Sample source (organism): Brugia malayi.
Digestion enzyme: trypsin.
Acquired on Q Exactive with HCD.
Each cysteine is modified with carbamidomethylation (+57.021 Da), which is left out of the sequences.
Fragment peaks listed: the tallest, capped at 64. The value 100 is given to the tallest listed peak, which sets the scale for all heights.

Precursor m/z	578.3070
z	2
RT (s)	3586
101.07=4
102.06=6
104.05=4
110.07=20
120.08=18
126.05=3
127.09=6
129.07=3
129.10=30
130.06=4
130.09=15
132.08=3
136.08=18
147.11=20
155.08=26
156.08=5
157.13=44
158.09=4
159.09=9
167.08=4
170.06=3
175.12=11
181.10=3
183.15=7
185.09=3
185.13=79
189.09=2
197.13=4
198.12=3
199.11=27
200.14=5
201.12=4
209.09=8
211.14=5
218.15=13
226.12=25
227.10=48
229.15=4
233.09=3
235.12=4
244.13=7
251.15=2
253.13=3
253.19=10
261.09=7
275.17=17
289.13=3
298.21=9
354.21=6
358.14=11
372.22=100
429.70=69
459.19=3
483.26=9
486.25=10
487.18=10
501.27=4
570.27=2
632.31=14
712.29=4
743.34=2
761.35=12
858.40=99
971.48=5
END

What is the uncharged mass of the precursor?
The value is 1154.599 Da, the product of (m/z − 1.00728) and 2.

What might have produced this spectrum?
IAIPEMEPGAK
Match confidence: very strong, 99%
Other candidates: none close

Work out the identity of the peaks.
y4 372.22; y8 858.40; b2 185.13; y8^2+ 429.70; PE internal 227.10; a2 157.13; y1-H2O 129.10; PE-CO internal 199.11; PG internal 155.08; PGA internal 226.12; y1 147.11; y3 275.17; y1-NH3 130.09; y6 632.31; y2 218.15; y7 761.35; PEM internal 358.14; PEME internal 487.18; y9^2+ 486.25; y5-H2O 483.26; b3 298.21; PE-H2O internal 209.09; IP-CO internal 183.15; EM internal 261.09; immonium E 102.06; y4-H2O 354.21; PG-CO internal 127.09; y9 971.48; IP internal 211.14; y2-H2O 200.14; y5 501.27; y2-NH3 201.12; GA-CO internal 101.07; immonium M 104.05; EM-CO internal 233.09; GA internal 129.07; y7-H2O 743.34